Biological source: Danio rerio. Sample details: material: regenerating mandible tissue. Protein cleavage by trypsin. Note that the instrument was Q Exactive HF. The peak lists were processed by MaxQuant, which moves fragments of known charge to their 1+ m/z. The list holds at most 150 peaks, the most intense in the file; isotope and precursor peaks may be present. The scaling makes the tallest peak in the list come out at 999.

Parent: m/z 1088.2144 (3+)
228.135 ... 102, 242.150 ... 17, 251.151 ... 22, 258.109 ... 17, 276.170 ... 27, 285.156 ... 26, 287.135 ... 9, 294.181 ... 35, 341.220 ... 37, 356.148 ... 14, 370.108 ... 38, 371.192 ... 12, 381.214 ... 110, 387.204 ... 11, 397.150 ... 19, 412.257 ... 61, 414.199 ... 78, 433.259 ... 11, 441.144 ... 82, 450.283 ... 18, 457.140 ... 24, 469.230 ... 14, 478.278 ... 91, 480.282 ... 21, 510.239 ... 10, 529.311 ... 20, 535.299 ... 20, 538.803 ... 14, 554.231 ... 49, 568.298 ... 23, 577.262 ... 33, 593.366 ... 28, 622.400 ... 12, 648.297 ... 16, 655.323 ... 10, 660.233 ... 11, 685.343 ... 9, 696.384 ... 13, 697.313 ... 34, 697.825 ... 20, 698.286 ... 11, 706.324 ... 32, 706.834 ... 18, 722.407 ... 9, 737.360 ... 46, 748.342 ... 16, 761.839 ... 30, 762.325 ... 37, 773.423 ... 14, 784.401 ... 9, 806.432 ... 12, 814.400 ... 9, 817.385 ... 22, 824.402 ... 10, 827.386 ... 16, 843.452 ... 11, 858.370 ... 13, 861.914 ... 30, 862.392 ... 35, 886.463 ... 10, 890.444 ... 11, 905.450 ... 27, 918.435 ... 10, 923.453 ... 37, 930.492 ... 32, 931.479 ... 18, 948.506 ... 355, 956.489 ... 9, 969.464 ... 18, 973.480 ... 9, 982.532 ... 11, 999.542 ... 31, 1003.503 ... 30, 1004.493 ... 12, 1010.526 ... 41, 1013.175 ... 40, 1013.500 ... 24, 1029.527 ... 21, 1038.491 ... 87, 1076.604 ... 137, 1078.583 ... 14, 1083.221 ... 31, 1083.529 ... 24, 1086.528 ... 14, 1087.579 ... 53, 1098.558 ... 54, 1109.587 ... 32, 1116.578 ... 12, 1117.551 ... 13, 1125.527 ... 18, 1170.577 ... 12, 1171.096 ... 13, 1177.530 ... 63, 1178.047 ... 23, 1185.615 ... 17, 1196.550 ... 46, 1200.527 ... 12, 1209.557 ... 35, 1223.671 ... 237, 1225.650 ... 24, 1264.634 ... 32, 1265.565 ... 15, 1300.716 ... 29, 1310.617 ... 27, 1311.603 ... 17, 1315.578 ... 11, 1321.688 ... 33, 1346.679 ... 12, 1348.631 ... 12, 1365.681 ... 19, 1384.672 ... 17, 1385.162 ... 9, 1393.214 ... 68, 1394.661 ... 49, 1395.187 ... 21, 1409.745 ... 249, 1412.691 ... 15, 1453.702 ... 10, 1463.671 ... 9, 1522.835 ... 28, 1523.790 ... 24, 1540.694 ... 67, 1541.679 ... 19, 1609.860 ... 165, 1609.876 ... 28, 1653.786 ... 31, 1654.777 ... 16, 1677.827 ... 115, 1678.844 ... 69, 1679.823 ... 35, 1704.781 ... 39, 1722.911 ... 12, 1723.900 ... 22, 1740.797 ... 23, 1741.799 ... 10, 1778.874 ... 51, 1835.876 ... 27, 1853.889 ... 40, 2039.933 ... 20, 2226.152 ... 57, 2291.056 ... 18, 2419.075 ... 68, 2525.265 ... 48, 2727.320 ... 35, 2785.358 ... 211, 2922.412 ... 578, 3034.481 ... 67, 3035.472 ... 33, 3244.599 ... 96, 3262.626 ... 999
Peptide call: NIIHGSDSVDSANTEISLWFKPEELVSFK
Confidence: secure, 99%
Modified residues: none
Elemental formula: C147H224N36O48
Mass error: +0.6 ppm
Bonds covered: 24 of 28
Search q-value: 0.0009
Source protein: Nucleoside diphosphate kinase (nme2b.1, A0AB13A7B3)
Position in protein: 127-155
Species: Danio rerio
Order not fixed by the main ion series: N1-I2, S6-D7, P22-E23, F28-K29
Peak identities: parent = 3262.63, y26 = 2922.41, y8 = 948.51, y11 = 1409.75, y10 = 1223.67, y25 = 2785.36, y13 = 1609.86, y9 = 1076.60, y3 = 381.21, b2 = 228.14, b4 = 478.28, b10 = 1038.49, b15 = 1540.69, b12 = 1196.55, b7 = 737.36, b18 = 1853.89, b3 = 341.22, b9 = 923.45, b15-NH3++ = 762.33, y2 = 294.18, b17-NH3++ = 862.39, b14-H2O++ = 697.31, b14++ = 706.32, y8-H2O = 930.49, b16 = 1653.79, b15-H2O++ = 761.84, b17-H2O++ = 861.91, y12 = 1522.84, y5 = 593.37, b9-H2O = 905.45, y2-H2O = 276.17, b13 = 1310.62, b18-H2O = 1835.88, b17 = 1740.80, internal-PEELV = 568.30, internal-IH = 251.15, y4 = 480.28, b5 = 535.30, internal-HGSD = 397.15, a4 = 450.28, b11 = 1125.53, y8-NH3 = 931.48, y25-NH3++ = 1384.67, b16 isotope = 1654.78, b16++ = 827.39, internal-PEEL = 469.23, y9++ = 538.80, internal-PEE = 356.15, y20++ = 1170.58, internal-SLW = 387.20, b18-H2O++ = 918.44, b17 isotope = 1741.80, b8 = 824.40, internal-ANT = 287.14, y6 = 722.41, y25-NH3++ isotope = 1385.16